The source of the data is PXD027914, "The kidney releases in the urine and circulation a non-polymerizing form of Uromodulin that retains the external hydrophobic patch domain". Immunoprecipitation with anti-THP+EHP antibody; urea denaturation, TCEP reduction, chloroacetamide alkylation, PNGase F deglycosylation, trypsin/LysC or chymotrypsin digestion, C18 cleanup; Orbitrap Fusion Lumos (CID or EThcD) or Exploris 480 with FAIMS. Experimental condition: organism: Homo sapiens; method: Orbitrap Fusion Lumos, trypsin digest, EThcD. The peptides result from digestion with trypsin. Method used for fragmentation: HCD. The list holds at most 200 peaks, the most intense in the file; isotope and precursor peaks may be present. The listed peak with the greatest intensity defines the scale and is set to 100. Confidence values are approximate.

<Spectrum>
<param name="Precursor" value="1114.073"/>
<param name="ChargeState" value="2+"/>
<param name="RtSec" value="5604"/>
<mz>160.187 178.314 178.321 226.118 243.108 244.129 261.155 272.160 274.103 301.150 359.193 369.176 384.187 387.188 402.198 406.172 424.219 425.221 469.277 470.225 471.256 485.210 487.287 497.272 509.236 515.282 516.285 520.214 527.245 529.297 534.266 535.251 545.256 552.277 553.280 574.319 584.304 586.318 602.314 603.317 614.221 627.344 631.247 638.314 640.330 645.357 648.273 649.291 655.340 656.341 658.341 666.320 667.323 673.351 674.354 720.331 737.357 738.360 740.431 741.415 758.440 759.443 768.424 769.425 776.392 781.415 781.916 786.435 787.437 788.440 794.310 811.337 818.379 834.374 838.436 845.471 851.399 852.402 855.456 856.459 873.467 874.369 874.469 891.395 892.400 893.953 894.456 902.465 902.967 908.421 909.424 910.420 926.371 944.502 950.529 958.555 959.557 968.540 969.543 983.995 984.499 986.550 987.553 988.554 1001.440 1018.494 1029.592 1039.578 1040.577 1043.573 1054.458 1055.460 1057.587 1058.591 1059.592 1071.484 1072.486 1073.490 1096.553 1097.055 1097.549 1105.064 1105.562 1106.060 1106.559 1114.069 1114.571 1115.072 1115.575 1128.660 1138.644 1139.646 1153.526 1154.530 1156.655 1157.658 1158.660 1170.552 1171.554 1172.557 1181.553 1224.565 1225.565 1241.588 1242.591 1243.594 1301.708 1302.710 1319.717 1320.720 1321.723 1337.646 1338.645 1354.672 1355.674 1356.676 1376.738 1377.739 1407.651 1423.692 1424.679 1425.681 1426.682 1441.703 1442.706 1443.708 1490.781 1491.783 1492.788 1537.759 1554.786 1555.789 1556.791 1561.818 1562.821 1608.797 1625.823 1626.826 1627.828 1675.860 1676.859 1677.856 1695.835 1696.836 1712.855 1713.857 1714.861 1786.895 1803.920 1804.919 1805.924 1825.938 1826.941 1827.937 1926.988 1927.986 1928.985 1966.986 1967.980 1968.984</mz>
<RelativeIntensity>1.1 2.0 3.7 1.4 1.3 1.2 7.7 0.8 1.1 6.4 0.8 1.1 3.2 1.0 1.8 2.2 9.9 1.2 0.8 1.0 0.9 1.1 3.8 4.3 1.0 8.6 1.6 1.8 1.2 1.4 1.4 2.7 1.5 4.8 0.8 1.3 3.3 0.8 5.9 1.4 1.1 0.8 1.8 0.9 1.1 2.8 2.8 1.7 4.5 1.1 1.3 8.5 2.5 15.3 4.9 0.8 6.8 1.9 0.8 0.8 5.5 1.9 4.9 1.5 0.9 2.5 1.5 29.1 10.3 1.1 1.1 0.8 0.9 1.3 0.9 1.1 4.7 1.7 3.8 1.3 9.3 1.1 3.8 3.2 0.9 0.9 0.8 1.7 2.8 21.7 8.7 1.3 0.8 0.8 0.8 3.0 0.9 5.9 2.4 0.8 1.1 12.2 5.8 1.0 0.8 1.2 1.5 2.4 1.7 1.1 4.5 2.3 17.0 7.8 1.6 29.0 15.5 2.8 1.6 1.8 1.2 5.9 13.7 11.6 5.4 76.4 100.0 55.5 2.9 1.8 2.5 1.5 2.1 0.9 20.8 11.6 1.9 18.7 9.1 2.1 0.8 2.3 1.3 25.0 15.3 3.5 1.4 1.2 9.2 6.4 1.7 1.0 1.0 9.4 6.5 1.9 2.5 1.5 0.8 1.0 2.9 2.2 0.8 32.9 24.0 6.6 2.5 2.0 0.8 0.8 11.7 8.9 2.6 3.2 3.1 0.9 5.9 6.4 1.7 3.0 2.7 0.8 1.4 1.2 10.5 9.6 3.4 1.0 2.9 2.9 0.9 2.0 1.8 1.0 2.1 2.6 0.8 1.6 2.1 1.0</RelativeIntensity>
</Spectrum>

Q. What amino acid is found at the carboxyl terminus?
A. Lysine (K).

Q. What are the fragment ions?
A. 1114.571 parent 2+ isotope, 1114.069 parent 2+, 1115.072 parent 2+ 2nd isotope, 1441.703 y13, 786.435 b8, 1071.484 y9, 1241.588 y11, 1442.706 y13 isotope, 908.421 y8, 1156.655 b12, 1170.552 y10, 1057.587 b11, 1072.486 y9 isotope, 1242.591 y11 isotope, 673.351 b7, 1105.562 parent-NH3 2+, 986.550 b10, 1554.786 y14, 1106.060 parent-NH3 2+ isotope, 1157.658 b12 isotope, 1712.855 y16, 787.437 b8 isotope, 424.219 y3, 1713.857 y16 isotope, 1354.672 y12, 873.467 b9, 1319.717 b13, 1171.554 y10 isotope, 1555.789 y14 isotope, 909.424 y8 isotope, 515.282 b5, 666.320 y5, 1058.591 b11 isotope, 261.155 y2, 737.357 y6, 1443.708 y13 2nd isotope, 1355.674 y12 isotope, 301.150 b3, 1626.826 y15 isotope, 1320.720 b13 isotope, 1625.823 y15, 968.540 b10-H2O, 1105.064 parent-H2O 2+, 602.314 b6, 987.553 b10 isotope, 758.440 a8, 1106.559 parent-NH3 2+ 2nd isotope, 674.354 b7 isotope, 768.424 b8-H2O, 552.277 y4, 851.399 y7, 1054.458 y9-NH3, 655.340 b7-H2O, 497.272 b5-H2O, 874.469 b9 isotope, 487.287 a5, 855.456 b9-H2O, 1243.594 y11 2nd isotope, 1714.861 y16 2nd isotope, 584.304 b6-H2O, 1561.818 b16, 384.187 b4-H2O, 891.395 y8-NH3, 1562.821 b16 isotope, 1675.860 b17, 958.555 a10, 1115.575 parent 2+ 3rd isotope, 1803.920 b18, 1804.919 b18 isotope, 1424.679 y13-NH3, 902.967 b18 2+ isotope, 1073.490 y9 2nd isotope, 645.357 a7, 1676.859 b17 isotope, 535.251 y4-NH3, 1927.986 y18 isotope, 1556.791 y14 2nd isotope, 667.323 y5 isotope, 1376.738 b14, 1138.644 b12-H2O, 1490.781 b15, 781.415 b16 2+, 1039.578 b11-H2O, 969.543 b10-H2O isotope, 1224.565 y11-NH3, 1055.460 y9-NH3 isotope, 1425.681 y13-NH3 isotope, 406.172 internal NQY, 1926.988 y18, 1967.980 b19 isotope, 1153.526 y10-NH3, 1172.557 y10 2nd isotope, 1491.783 b15 isotope, 1825.938 y17, 1158.660 b12 2nd isotope, 1356.676 y12 2nd isotope, 738.360 y6 isotope, 759.443 a8 isotope, 520.214 internal NQYN, 402.198 b4, 1128.660 a12, 1826.941 y17 isotope, 1627.828 y15 2nd isotope, 852.402 y7 isotope, 649.291 y5-NH3, 902.465 b18 2+, 1321.723 b13 2nd isotope, 1040.577 b11-H2O isotope, 1966.986 b19, 1059.592 b11 2nd isotope, 516.285 b5 isotope, 781.916 b16 2+ isotope, 1377.739 b14 isotope, 1029.592 a11, 1139.646 b12-H2O isotope, 769.425 b8-H2O isotope, 529.297 b11 2+, 603.317 b6 isotope, 1695.835 y16-NH3, 1301.708 b13-H2O, 534.266 y4-H2O, 910.420 y8 2nd isotope, 856.459 b9-H2O isotope, 1225.565 y11-NH3 isotope, 243.108 internal NQ, 574.319 a6, 834.374 y7-NH3, 425.221 y3 isotope, 1302.710 b13-H2O isotope, 1696.836 y16-NH3 isotope, 244.129 y2-NH3, 845.471 a9, 274.103 internal GDT, 656.341 b7-H2O isotope, 984.499 b19 2+ isotope, 788.440 b8 2nd isotope, 988.554 b10 2nd isotope, 1827.937 y17 2nd isotope, 1337.646 y12-NH3, 1423.692 y13-H2O, 1968.984 b19 2nd isotope, 387.188 internal GDTL, 1338.645 y12-NH3 isotope, 1786.895 b18-NH3, 959.557 a10 isotope, 1608.797 y15-NH3, 838.436 b17 2+, 892.400 y8-NH3 isotope, 893.953 b18-NH3 2+, 1154.530 y10-NH3 isotope, 1805.924 b18 2nd isotope, 1492.788 b15 2nd isotope, 720.331 y6-NH3, 1537.759 y14-NH3, 983.995 b19 2+, 272.160 internal LSA, 1928.985 y18 2nd isotope, 1677.856 b17 2nd isotope, 553.280 y4 isotope, 1426.682 y13-NH3 2nd isotope, 894.456 b18-NH3 2+ isotope, 359.193 internal SAIS

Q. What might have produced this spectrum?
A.
1) KGDTLSAISLAVYGNANQYNK - 99%

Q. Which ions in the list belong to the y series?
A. y2, y3, y4, y5, y6, y7, y8, y9, y10, y11, y12, y13, y14, y15, y16, y17 and y18.

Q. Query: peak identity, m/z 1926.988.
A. At m/z 1926.988: y18, corresponding to the last 18 residues (TLSAISLAVYGNANQYNK), charge 1+.